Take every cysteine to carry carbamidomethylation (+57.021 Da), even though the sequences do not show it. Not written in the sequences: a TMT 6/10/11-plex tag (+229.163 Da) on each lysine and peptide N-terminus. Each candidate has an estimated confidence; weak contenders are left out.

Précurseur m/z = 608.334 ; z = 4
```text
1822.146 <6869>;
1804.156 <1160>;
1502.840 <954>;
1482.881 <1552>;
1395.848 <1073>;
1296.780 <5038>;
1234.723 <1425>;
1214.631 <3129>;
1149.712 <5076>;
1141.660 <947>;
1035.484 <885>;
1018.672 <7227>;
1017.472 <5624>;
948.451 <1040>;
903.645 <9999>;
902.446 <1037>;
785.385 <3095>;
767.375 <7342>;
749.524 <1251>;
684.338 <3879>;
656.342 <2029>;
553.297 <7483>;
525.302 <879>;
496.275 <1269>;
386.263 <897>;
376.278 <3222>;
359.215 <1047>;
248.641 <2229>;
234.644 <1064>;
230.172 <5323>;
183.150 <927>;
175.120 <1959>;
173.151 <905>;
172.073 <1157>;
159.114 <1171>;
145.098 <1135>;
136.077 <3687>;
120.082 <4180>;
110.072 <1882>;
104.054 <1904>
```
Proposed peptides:
1. EHGMTYSVFMN[+0.9840]GLKK, 0.99
Chemical formula: C101[13C]12H179N22[15N]3O29S2
Cleavages seen: 12 of 14
Source protein: Large ribosomal subunit protein bL20 (rplT, Q0KBZ0)
Position in protein: 71-85
Measured neutral mass: 2429.307 Da
Fragment matches: 376.278 is y1 | 903.645 is y4 | 1018.672 is y5 | 1149.712 is y6 | 1296.780 is y7 | 1395.848 is y8 | 1482.881 is y9 | 359.215 is b1 | 496.275 is b2 | 248.641 is b2(2+) | 553.297 is b3 | 684.338 is b4 | 785.385 is b5 | 948.451 is b6 | 1035.484 is b7 | 767.375 is b5-18 | 1017.472 is b7-18 | 525.302 is a3 | 656.342 is a4 | 104.054 is immonium M | 110.072 is immonium H | 120.082 is immonium F | 136.077 is immonium Y | 230.172 is intact tag

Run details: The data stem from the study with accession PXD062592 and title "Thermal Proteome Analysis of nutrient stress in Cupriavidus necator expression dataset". The sample is from Cupriavidus necator H16. Sample details: strain: H16; material: cells. The digest was prepared with trypsin. Note that the instrument was Q Exactive. The software merged each recognised isotope cluster into one peak at charge 1.